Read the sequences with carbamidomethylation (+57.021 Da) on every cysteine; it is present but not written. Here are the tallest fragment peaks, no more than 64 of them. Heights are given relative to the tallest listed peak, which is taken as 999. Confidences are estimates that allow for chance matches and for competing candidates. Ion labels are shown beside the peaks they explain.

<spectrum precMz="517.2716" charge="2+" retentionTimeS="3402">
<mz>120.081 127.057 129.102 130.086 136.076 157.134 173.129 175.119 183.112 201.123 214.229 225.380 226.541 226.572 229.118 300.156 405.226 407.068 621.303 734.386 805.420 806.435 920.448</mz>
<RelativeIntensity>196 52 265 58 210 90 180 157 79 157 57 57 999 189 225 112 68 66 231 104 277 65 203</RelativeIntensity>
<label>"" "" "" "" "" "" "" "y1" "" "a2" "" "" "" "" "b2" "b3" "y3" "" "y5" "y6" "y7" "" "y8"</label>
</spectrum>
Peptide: IDALTDMVR
Reliability: 99%
Also possible: none
Mass error: +1.2 ppm | Explained intensity: 37% | Bonds covered: 6 of 8 | Neutral mass: 1032.529 Da

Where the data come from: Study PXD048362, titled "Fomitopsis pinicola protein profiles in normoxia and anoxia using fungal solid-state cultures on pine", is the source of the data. Taxonomy: Fomitopsis pinicola. Digest: trypsin. Run on Orbitrap Exploris 480.